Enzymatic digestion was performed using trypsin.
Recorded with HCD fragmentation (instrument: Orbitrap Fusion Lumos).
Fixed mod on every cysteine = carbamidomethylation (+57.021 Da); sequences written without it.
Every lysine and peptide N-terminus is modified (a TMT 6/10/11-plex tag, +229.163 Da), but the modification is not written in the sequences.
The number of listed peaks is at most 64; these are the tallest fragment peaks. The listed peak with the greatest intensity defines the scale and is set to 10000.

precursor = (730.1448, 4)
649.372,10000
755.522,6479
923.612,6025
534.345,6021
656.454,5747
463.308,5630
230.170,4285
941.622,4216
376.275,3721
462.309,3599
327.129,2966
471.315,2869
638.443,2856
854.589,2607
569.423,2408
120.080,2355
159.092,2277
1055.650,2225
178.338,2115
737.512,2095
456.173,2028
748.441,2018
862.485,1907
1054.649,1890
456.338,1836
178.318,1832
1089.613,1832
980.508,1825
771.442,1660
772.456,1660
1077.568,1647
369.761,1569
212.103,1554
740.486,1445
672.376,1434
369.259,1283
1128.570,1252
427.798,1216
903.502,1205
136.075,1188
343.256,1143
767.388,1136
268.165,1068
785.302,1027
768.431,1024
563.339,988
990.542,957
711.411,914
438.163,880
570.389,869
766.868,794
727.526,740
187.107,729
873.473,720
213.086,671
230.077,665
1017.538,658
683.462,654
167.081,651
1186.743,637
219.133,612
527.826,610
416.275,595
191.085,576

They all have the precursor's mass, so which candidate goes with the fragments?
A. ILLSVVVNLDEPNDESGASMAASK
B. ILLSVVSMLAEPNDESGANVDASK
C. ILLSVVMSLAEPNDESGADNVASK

Best fit: B
Matching the b and y ions to the spectrum gives 9 for A, 16 for B and 13 for C.

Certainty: 99%
Fragment matches: [(649.372, "y4"), (755.522, "b5"), (923.612, "b7-H2O"), (534.345, "y3"), (656.454, "b4"), (463.308, "y2"), (230.170, "intact tag"), (941.622, "b7"), (376.275, "y1"), (327.129, "internal PND"), (638.443, "b4-H2O"), (854.589, "b6"), (569.423, "b3"), (1055.650, "b8-H2O M+1"), (737.512, "b5-H2O"), (456.173, "internal EPND"), (748.441, "y5"), (862.485, "y6"), (1054.649, "b8-H2O"), (456.338, "b2"), (1077.568, "y9"), (212.103, "internal PN"), (343.256, "b1"), (990.542, "y8"), (766.868, "y13^2+"), (727.526, "a5"), (187.107, "internal SV"), (230.077, "internal ND")]